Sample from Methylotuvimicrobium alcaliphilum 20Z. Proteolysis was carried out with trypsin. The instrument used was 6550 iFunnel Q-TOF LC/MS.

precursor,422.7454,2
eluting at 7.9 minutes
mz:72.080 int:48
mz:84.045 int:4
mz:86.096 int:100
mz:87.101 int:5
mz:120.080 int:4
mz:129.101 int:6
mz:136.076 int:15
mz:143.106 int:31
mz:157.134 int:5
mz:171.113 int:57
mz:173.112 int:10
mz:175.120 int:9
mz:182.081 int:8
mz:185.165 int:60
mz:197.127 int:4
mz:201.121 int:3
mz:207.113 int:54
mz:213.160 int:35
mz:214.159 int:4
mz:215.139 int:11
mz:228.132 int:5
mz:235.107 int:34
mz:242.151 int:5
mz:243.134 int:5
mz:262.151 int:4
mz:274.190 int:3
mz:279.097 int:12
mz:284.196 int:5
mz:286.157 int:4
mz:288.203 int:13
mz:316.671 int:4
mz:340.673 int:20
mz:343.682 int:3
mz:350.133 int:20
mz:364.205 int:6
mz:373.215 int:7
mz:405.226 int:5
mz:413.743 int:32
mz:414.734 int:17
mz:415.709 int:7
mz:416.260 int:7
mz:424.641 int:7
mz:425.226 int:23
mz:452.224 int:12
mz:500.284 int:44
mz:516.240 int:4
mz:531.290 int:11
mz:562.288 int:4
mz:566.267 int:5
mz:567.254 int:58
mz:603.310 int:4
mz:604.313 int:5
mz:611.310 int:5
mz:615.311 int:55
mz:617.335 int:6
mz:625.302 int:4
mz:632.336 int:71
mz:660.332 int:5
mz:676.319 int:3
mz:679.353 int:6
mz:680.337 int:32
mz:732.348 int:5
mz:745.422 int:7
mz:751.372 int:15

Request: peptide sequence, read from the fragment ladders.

The precursor ion at m/z 422.7454 carries charge 2+, so its neutral mass is 843.476 Da.

The y series is read from the C-terminus and starts from water plus a proton (19.018):
y1 175.120: +156.102 = R
y2 274.190: +99.070 = V
y4 416.260: +142.070 = maybe A + A
y5 531.290: +115.030 = D
y6 632.336: +101.046 = T
y7 745.422: +113.086 = L/I
Remaining mass between the last y ion and MH+: 99.06 = V

From these steps alone: VLTD<gap 142.070>VR. Read L as L or I.

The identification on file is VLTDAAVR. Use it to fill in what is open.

- AA: calculated 142.074, observed 142.070
Whole peptide: calculated 843.481 Da, measured 843.476.

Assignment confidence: almost certain, 99%
Fragment annotation:
L/I immonium: 86.096
y6: 632.336
a2: 185.165
AV internal: 171.113
y6-NH3: 615.311
V immonium: 72.080
b2: 213.160
precursor-H2O++: 413.743
y5: 531.290
LT internal: 215.139
y1: 175.120
y7: 745.422
y4: 416.260
y7++: 373.215
y7-H2O++: 364.205
L/I immonium isotope: 87.101
AAV internal: 242.151
y6++: 316.671
LT-H2O internal: 197.127
y2: 274.190